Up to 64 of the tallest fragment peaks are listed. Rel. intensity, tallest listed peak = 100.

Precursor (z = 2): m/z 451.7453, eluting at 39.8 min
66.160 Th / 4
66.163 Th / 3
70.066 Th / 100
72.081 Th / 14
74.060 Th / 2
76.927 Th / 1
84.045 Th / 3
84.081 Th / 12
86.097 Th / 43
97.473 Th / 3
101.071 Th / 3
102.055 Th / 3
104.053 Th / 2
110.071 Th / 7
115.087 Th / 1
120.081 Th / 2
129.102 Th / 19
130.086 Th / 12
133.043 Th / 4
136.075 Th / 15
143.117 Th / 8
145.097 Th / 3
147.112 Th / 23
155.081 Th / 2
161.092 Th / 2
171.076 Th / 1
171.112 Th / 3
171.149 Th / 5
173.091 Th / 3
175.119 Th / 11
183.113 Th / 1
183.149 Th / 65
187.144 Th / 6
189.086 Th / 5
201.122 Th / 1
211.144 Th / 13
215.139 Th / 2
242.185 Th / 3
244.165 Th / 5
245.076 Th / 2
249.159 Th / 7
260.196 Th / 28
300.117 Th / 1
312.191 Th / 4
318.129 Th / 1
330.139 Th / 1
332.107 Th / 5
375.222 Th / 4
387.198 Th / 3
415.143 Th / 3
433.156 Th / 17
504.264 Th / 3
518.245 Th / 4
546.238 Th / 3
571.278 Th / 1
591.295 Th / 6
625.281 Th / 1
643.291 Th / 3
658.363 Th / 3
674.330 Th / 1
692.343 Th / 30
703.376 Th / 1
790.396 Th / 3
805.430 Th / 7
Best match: PITSEDIK [99%]
Theoretical neutral mass: 901.4757 Da | Error: +0.4 ppm | Matched intensity: 77% | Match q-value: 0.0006 | Protein match: ATP-dependent 6-phosphofructokinase, muscle type (Pfkm, P47857) | Protein positions: 273-280 | Organism: Mus musculus | Observed mass: 901.476 Da | Residues the ladder does not order: none
Ions assigned:
147.112: y1
260.196: y2
375.222: y3
504.264: y4
591.295: y5
692.343: y6
805.430: y7
211.144: b2
312.191: b3
643.291: b6
129.102: y1-18
130.086: y1-17
242.185: y2-18
674.330: y6-18
625.281: b6-18
183.149: a2
161.092: TS-28 internal
171.076: TS-18 internal
187.144: IT-28 internal
189.086: TS internal
215.139: IT internal
245.076: ED internal
300.117: TSE-18 internal
318.129: TSE internal
332.107: SED internal
433.156: TSED internal
70.066: imm. P
74.060: imm. T
84.045: imm. E-18
84.081: imm. K-17
86.097: imm. L/I
102.055: imm. E

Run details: Organism(s): Mus musculus. Recorded for this sample: genotype: wild type. Digestion enzyme: trypsin. Which instrument and fragmentation? Q Exactive Plus and HCD.